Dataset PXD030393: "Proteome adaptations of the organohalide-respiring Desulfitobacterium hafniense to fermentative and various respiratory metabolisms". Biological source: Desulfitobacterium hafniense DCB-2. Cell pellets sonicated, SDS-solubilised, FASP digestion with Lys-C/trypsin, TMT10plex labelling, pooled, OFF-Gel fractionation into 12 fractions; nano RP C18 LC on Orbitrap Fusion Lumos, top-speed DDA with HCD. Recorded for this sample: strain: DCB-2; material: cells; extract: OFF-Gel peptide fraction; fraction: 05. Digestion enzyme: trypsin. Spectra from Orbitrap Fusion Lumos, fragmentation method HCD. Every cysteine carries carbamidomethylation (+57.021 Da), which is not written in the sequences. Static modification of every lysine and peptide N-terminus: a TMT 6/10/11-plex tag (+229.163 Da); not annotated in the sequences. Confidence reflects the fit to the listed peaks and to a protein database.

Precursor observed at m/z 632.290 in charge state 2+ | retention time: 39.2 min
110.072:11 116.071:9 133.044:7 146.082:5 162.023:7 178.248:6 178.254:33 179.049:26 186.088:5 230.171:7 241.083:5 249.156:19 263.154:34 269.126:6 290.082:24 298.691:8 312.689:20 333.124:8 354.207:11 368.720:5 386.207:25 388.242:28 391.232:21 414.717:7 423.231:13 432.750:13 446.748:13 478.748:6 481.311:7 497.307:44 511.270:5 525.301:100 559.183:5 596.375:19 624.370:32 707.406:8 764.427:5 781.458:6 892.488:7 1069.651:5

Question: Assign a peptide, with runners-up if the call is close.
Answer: TGHVM[Oxidation]GQEC
Chance of being right: 99%

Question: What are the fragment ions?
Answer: [(110.07, "imm(H)"), (133.04, "imm(C(cam))"), (179.05, "y1"), (186.09, "int(GQ)"), (230.17, "cleaved tag"), (290.08, "y2-H2O"), (312.69, "b4++"), (333.12, "int(M[Oxidation]GQ)"), (386.21, "b5++"), (388.24, "b2"), (414.72, "b6++"), (478.75, "b7++"), (497.31, "a3"), (525.30, "b3"), (596.38, "a4"), (624.37, "b4"), (707.41, "b5-CH4SO"), (764.43, "b6-CH4SO"), (892.49, "b7-CH4SO")]